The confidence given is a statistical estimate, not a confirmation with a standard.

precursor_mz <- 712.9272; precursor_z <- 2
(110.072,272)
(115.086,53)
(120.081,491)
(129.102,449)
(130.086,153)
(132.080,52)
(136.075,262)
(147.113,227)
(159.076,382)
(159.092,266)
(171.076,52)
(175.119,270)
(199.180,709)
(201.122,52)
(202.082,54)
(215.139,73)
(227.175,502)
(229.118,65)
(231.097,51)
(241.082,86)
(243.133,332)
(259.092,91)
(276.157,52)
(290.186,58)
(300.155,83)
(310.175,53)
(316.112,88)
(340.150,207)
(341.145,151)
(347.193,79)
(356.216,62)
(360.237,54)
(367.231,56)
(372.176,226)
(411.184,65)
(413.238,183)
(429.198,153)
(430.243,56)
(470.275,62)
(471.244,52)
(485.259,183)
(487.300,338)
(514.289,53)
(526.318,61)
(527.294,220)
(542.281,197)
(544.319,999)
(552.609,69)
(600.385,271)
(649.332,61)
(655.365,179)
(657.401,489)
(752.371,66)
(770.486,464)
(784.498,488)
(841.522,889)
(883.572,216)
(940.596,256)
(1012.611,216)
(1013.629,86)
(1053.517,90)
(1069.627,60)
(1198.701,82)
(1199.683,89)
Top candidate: ILEEVAIIPSK[Carbamidomethyl]R
Est. probability: 90%
Error: -0.0 ppm | Explained intensity: 53% | Backbone bonds with an ion: 9 of 11 | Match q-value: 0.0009
Ion assignments: 175.119 is y1, 360.237 is y2, 544.319 is y4, 657.401 is y5, 770.486 is y6, 841.522 is y7, 940.596 is y8, 1069.627 is y9, 227.175 is b2, 356.216 is b3, 485.259 is b4, 655.365 is b6, 430.243 is y3-NH3, 527.294 is y4-NH3, 199.180 is a2, 201.122 is int EV-CO, 215.139 is int LE-CO, 229.118 is int EV, 231.097 is int EE-CO, 241.082 is int EE-H2O, 243.133 is int LE, 259.092 is int EE, 300.155 is int EVA, 372.176 is int LEE, 413.238 is int EVAI, 429.198 is int EEVA, 471.244 is int LEEV

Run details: Sample organism: Arabidopsis thaliana. The protein sample was treated with trypsin for digestion. The peptide ions were fragmented by HCD.